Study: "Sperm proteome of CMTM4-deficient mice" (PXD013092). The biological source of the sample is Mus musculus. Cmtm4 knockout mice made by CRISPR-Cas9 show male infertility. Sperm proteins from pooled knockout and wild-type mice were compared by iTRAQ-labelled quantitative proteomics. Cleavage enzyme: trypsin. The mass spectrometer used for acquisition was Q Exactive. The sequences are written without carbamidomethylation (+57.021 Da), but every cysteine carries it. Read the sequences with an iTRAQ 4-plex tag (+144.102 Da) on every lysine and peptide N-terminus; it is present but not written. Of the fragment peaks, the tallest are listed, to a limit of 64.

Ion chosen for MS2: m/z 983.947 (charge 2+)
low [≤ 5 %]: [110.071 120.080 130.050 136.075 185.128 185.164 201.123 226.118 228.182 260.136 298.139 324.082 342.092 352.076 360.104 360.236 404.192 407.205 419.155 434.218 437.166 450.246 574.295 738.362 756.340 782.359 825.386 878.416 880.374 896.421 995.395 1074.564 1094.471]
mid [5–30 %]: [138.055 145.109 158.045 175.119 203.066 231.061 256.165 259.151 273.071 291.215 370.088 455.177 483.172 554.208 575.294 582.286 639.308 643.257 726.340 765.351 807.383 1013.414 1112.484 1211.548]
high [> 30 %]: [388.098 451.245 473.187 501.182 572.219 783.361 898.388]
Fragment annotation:
intact tag 145.109
b1 259.151
y1 175.119
immonium Y 136.075
b4 574.295
immonium F 120.080
Proposed sequence: NVSEMSWNFGGEYFR
Estimated probability: 0.60
Other candidates: none close
Precursor neutral mass: 1965.879 Da